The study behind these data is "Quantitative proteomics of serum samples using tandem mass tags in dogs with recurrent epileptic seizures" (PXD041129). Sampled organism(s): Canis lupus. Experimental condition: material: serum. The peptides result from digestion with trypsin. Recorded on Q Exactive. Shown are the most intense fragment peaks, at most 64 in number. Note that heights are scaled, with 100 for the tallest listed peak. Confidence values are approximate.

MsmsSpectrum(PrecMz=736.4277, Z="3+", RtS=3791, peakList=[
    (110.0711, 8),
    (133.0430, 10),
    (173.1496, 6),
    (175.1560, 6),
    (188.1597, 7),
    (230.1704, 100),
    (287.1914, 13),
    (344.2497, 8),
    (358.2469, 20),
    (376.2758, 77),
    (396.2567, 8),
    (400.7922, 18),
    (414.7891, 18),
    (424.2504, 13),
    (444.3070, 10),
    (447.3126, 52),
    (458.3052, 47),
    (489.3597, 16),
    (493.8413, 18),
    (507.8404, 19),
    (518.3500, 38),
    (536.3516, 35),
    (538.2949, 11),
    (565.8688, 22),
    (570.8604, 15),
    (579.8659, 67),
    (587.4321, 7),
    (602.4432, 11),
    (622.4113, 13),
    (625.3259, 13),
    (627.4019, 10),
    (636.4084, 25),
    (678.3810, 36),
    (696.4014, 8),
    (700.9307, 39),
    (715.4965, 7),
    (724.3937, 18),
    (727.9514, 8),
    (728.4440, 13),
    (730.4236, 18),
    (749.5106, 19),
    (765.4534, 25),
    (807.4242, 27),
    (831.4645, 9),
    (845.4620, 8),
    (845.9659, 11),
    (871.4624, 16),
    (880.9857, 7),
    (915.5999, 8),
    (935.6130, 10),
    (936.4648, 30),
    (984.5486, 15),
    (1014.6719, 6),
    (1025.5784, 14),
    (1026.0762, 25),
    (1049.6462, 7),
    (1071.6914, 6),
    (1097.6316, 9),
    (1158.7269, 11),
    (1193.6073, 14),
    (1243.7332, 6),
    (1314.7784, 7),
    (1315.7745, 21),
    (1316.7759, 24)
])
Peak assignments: 376.2758 y1 +K[TMT6plex], 447.3126 y2 +A, 518.3500 y3 +A, 678.3810 y4 +C[Carbamidomethyl], 807.4242 y5 +E, 936.4648 y6 +E, 1193.6073 y9 +GSI, 587.4321 b1 +[TMT6plex]-K[TMT6plex], 358.2469 b2^2 +Q, 414.7891 b3^2 +L, 915.5999 b4 +S, 458.3052 b4^2, 1014.6719 b5 +V, 507.8404 b5^2, 1071.6914 b6 +G, 536.3516 b6^2, 1158.7269 b7 +S, 579.8659 b7^2, 636.4084 b8^2 +I, 700.9307 b9^2 +E, 765.4534 b10^2 +E, 845.4620 b11^2 +C[Carbamidomethyl], 880.9857 b12^2 +A, 570.8604 b7-H2O^2, 627.4019 b8-H2O^2, 730.4236 p-H2O^3, 133.0430 imm(C(cam)), 230.1704 whole tag, 845.9659 b11^2 iso1
Interpretation: [TMT6plex]-K[TMT6plex]QLSVGSIEEC[Carbamidomethyl]AAK[TMT6plex]
Reliability: 99%
PTMs: a TMT 6/10/11-plex tag on the N-terminus, a TMT 6/10/11-plex tag on K1, carbamidomethylation on C11 and a TMT 6/10/11-plex tag on K14
Share of listed intensity explained: 64%
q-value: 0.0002
Stretches of unproven order: none
Probably co-isolated: [TMT6plex]-GHNSVFLLK[TMT6plex], charge 2, m/z 736.95; its peaks: 424.2504 b2, 489.3597 y2, 538.2949 b3, 602.4432 y3, 625.3259 b4, 724.3937 b5, 749.5106 y4, 871.4624 b6, 935.6130 y6, 984.5486 b7, 1097.6316 b8